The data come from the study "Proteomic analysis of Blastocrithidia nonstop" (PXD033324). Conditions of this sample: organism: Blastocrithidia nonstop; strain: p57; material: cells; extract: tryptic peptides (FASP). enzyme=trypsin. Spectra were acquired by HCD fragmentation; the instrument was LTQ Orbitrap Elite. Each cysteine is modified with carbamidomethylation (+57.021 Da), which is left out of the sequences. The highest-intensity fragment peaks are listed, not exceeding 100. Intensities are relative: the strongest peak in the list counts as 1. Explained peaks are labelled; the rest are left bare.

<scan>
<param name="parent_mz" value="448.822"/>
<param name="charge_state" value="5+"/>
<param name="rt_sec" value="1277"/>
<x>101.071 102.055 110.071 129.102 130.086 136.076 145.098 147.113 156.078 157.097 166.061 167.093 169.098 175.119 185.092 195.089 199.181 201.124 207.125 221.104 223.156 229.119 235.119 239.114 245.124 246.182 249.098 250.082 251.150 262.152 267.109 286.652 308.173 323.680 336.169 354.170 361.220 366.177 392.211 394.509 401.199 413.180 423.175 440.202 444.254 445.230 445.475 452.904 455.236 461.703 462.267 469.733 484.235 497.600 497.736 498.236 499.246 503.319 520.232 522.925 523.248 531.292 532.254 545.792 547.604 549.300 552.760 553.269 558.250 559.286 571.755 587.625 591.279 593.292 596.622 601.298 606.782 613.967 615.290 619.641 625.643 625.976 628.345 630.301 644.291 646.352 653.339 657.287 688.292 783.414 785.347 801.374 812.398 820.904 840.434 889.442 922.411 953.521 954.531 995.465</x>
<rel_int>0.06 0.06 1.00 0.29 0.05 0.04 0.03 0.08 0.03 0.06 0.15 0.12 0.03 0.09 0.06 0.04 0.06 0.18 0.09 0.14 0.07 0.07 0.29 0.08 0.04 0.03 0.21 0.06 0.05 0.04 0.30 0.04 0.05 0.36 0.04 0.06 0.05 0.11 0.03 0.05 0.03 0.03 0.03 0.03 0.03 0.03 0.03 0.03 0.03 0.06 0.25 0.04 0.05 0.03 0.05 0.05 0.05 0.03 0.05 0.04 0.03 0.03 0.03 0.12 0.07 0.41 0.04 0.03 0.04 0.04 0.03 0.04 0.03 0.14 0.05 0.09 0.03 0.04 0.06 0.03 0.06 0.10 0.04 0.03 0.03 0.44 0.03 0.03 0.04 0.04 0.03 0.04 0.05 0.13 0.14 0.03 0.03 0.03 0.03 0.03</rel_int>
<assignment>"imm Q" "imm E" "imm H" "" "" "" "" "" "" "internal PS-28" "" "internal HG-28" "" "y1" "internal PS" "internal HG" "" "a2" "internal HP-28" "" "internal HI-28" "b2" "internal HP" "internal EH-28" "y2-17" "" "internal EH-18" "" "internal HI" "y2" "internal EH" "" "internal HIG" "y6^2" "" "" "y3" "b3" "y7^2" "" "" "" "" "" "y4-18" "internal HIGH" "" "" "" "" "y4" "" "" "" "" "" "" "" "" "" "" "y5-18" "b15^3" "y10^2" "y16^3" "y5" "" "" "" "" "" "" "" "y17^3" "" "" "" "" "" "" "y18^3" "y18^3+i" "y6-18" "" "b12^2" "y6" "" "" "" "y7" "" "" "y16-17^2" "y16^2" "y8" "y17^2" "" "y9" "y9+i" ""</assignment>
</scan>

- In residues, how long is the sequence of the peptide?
  Its length is 21 residues.

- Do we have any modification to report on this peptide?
  Modifications to report: none.

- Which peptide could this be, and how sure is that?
    VEHPHGGGNHQHIGHPSTVSR (confidence 99%)

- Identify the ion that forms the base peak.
  Identity of m/z 110.071: imm H - the immonium ion of histidine.

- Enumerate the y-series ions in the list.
  y1, y2, y3, y4, y5, y6, y7, y8, y9, y10, y16, y17 and y18.